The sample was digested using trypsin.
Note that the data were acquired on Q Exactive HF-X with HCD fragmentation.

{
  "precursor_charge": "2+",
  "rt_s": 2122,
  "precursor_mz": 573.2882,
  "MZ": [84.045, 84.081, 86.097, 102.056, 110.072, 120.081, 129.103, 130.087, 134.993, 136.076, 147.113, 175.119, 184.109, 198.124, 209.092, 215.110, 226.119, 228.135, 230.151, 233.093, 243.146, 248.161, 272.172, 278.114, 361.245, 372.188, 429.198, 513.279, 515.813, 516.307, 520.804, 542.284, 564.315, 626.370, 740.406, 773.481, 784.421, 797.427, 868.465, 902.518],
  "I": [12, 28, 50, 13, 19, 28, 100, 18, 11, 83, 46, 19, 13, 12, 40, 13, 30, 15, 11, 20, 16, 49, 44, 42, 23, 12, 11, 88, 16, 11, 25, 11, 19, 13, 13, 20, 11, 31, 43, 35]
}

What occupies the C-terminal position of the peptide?
Arginine (R)

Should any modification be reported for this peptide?
None.

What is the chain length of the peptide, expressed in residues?
11 residues.

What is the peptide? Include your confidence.
YNAGNIPSGPR (confident)

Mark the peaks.
y5 513.279, imm(Y) 136.076, imm(L/I) 86.097, y2 272.172, y9 868.465, b2 278.114, y8 797.427, y1 175.119, y7 740.406
Probable second peptide in the scan: NKEDLAIITK, 2+, precursor 572.83. Ions: y1 147.113, b2 243.146, y2 248.161, y3 361.245, b3 372.188, y7 773.481, b7 784.421, y8 902.518